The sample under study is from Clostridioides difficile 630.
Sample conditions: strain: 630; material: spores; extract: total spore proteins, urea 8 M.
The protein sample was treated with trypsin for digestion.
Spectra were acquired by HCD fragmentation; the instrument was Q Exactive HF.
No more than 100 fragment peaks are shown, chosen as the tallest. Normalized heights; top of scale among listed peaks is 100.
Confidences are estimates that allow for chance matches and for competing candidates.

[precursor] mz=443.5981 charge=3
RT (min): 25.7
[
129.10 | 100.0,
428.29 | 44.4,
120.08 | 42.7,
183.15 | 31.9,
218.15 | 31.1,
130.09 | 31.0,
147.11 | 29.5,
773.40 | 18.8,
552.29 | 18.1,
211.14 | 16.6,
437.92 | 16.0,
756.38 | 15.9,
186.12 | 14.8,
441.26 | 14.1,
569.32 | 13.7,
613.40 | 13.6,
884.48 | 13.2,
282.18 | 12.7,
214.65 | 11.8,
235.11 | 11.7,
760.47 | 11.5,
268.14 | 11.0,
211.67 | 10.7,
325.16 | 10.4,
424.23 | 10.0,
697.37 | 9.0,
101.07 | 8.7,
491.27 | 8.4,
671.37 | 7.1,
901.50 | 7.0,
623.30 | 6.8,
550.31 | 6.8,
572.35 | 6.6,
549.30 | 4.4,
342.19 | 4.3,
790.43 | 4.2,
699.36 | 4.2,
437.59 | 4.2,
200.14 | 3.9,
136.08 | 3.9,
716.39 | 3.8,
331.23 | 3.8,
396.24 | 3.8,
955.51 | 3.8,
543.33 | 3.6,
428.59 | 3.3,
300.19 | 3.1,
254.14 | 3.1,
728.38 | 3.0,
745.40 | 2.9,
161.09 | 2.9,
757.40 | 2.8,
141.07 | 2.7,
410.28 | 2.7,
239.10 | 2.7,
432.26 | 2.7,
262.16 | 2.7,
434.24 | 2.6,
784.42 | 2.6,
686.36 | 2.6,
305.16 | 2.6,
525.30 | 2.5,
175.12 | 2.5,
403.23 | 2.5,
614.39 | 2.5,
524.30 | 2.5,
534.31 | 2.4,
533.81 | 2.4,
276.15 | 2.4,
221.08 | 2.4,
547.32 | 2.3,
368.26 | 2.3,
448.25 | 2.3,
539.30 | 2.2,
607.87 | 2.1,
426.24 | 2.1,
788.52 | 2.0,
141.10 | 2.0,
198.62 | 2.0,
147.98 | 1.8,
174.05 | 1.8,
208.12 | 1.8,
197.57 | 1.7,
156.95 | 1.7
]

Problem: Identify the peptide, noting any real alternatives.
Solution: [Carbamidomethyl]-QRVQFGKPIAK
Certainty: very likely, 85%
Also possible: other, long shot, 15%

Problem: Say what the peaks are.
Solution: 129.10 y_1-H2O; 428.29 y_4; 120.08 imm F; 183.15 int. PI-CO; 218.15 y_2; 130.09 y_1-NH3; 147.11 y_1; 773.40 b_6; 552.29 b_4-NH3; 211.14 int. PI; 437.92 parent-NH3 3+; 756.38 b_6-NH3; 186.12 int. GK; 441.26 b_3; 569.32 b_4; 613.40 y_6; 884.48 b_7-NH3; 282.18 int. PIA; 214.65 y_4 2+; 760.47 y_7; 325.16 b_2-NH3; 424.23 b_3-NH3; 101.07 imm Q; 491.27 b_8-NH3 2+; 901.50 b_7; 572.35 y_10 2+; 342.19 b_2; 699.36 b_5-NH3; 437.59 parent-H2O 3+; 200.14 y_2-H2O; 716.39 b_5; 331.23 y_3; 410.28 y_4-H2O; 276.15 b_4-H2O 2+; 547.32 b_9-H2O 2+

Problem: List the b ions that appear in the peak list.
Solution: b2, b3, b4, b5, b6 and b7.

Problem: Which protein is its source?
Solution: Acyl-CoA dehydrogenase, short-chain specific (acdB, Q188I5), residues 265 to 275.

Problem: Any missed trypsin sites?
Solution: Cleavage was missed after R2, for a total of 1.